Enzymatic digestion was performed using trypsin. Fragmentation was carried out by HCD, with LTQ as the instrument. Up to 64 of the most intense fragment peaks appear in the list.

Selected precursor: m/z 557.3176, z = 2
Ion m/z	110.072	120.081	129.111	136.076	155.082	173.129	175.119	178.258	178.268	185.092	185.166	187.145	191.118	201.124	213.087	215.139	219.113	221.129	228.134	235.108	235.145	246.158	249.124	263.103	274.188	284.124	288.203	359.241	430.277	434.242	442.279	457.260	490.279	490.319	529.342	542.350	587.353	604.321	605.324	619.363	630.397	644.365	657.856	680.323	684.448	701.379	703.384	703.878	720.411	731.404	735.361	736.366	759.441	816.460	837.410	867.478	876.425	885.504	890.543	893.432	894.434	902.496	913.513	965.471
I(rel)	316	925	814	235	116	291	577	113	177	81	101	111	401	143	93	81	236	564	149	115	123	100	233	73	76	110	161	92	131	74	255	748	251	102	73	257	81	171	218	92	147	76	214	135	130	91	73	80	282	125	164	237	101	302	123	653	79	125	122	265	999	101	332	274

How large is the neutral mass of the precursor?
The calculation (m/z − 1.00728) × 2 returns 1112.621 Da.

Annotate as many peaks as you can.
* 175.119 = y1+
* 246.158 = y2+
* 359.241 = y3+
* 430.277 = y4+
* 529.342 = y5+
* 630.397 = y6+
* 759.441 = y7+
* 816.460 = y8+
* 913.513 = y9+
* 457.260 = y9++
* 201.124 = b2+
* 173.129 = a2+
* 284.124 = internal-PGE

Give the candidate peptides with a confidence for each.
SLPGETVAIAR
Confidence in the match: firm, 99%